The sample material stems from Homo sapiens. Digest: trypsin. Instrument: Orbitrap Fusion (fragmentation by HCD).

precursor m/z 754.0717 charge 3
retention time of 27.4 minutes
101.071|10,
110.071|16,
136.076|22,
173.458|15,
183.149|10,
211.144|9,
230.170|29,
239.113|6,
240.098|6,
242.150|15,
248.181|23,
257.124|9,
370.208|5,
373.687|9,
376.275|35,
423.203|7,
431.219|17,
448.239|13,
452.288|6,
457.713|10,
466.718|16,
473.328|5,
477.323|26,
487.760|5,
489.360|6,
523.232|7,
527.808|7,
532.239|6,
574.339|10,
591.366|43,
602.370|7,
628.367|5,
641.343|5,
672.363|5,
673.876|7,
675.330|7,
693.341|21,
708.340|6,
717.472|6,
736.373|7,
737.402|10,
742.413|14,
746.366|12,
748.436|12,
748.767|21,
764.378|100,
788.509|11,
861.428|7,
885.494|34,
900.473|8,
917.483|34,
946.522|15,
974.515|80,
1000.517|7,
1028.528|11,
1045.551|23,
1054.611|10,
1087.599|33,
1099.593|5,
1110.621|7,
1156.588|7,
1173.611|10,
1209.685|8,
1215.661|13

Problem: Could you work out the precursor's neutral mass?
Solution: 2259.193 Da, from (m/z − 1.00728) × 3.

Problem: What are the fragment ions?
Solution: y1+ +K[+229.1629] 376.275, y2+ +T 477.323, y3+ +N 591.366, y6+ +QYY 1045.551, y7+ +Q 1173.611, b1+ +[+229.1629]-W[+31.9898] 448.239, b4+ +TGS 693.341, b5+ +A 764.378, b6+ +P 861.428, b7+ +I 974.515, b8+ +L 1087.599, b9+ +Q 1215.661, y3-NH3+ 574.339, y4-NH3+ 737.402, y5-NH3+ 900.473, y6-NH3+ 1028.528, y7-NH3+ 1156.588, b4-H2O+ 675.330, b5-H2O+ 746.366, a7+ 946.522, int PI-CO 183.149, int PI 211.144, int LQ 242.150, int QQ 257.124, int LQQ 370.208, int PILQ 452.288, immonium Q 101.071, immonium Y 136.076, intact tag 230.170

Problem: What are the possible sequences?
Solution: [+229.1629]-W[+31.9898]TGSAPILQQYYNTK[+229.1629]
Conf.: 0.90

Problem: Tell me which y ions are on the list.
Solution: y1, y2, y3, y6 and y7.